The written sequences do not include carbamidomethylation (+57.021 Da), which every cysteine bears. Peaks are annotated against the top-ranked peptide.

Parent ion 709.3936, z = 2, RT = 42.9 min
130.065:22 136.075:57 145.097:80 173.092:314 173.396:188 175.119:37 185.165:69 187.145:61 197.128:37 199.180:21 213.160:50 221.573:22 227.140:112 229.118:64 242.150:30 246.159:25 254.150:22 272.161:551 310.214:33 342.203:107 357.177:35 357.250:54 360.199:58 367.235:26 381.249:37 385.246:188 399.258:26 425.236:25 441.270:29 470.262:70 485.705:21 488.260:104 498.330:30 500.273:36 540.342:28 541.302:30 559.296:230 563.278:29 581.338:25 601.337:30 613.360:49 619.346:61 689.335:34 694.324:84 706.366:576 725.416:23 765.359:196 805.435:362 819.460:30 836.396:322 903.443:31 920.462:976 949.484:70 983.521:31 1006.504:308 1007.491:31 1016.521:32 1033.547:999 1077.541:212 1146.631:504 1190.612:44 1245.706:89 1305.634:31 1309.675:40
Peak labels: 145.097 is a2 | 173.092 is b2 | 175.119 is y1 | 185.165 is VI-CO internal | 213.160 is VI internal | 229.118 is LD internal | 246.159 is y2 | 254.150 is b3-H2O | 272.161 is b3 | 342.203 is ILD internal | 357.250 is a4 | 360.199 is y3 | 367.235 is b4-H2O | 385.246 is b4 | 441.270 is VILD internal | 488.260 is y4 | 498.330 is b5 | 559.296 is y5 | 613.360 is b6 | 689.335 is y6-NH3 | 706.366 is y6 | 805.435 is y7 | 903.443 is y8-NH3 | 920.462 is y8 | 1016.521 is y9-NH3 | 1033.547 is y9 | 1146.631 is y10 | 1245.706 is y11
Candidates:
1) TAVILDVFAQNAR (high, 99%)
Precursor mass error: +0.1 ppm
Bond coverage: 11 of 12
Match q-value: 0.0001
Source protein: GTPase HflX (hflX, A0A0D8FWB6)
Taxon: Ferrimicrobium acidiphilum
Stretches of unproven order: T1-A2

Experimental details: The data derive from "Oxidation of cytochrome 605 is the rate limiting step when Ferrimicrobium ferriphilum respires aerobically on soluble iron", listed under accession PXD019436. Source species: Ferrimicrobium acidiphilum DSM 19497. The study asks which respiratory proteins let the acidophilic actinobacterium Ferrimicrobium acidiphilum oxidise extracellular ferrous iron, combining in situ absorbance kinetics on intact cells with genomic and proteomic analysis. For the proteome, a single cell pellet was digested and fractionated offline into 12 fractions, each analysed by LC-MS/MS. Conditions of this sample: run type: fraction series; strain: DSM 19497; material: cells; fraction: basic reverse phase fraction 02. The protease used was trypsin. Peptides were fragmented with HCD and the spectra were recorded on Orbitrap Fusion.